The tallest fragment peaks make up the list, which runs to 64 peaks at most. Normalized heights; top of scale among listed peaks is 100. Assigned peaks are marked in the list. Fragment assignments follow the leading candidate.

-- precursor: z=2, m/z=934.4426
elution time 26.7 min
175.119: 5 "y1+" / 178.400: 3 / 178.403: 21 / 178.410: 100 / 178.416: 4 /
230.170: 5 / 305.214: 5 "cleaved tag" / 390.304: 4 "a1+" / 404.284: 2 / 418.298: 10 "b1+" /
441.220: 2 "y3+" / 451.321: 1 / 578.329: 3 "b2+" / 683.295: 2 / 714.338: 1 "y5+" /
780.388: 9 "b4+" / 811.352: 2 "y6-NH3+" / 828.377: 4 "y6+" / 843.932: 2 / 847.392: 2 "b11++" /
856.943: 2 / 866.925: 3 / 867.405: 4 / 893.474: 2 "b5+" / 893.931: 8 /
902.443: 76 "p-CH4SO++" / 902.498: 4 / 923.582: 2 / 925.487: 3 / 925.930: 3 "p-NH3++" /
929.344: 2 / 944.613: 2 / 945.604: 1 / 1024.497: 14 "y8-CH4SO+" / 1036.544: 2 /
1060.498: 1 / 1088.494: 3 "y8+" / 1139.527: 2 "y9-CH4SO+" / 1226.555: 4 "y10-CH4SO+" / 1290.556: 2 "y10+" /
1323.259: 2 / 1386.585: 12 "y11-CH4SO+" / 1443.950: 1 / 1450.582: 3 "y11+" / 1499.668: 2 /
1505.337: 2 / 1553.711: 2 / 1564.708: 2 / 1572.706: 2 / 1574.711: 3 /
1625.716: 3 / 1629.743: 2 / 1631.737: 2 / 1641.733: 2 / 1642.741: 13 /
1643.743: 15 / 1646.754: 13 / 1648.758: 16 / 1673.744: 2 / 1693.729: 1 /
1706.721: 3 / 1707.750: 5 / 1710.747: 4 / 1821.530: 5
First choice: [TMTpro]-LC[Carbamidomethyl]SDLM[Oxidation]NC[Carbamidomethyl]LHER [good]
Modified residues: a TMTpro tag on the N-terminus, carbamidomethylation on C2, oxidation on M6 and carbamidomethylation on C8; Calculated monoisotopic mass: 1866.8711 Da; Precursor error: -0.3 ppm; Bonds covered: 8 of 11; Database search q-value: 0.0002; Source protein: Protein kinase C and casein kinase substrate in neurons protein 2 (PACSIN2, Q9UNF0); Neutral mass: 1866.871 Da; Order not shown by the fragments: S3-D4, C8-L9, H10-E11

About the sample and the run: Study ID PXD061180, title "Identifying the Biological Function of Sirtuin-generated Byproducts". Sample origin: Homo sapiens. Digestion enzyme: trypsin. The mass spectrometer used was Orbitrap Fusion Lumos, with HCD as the fragmentation method.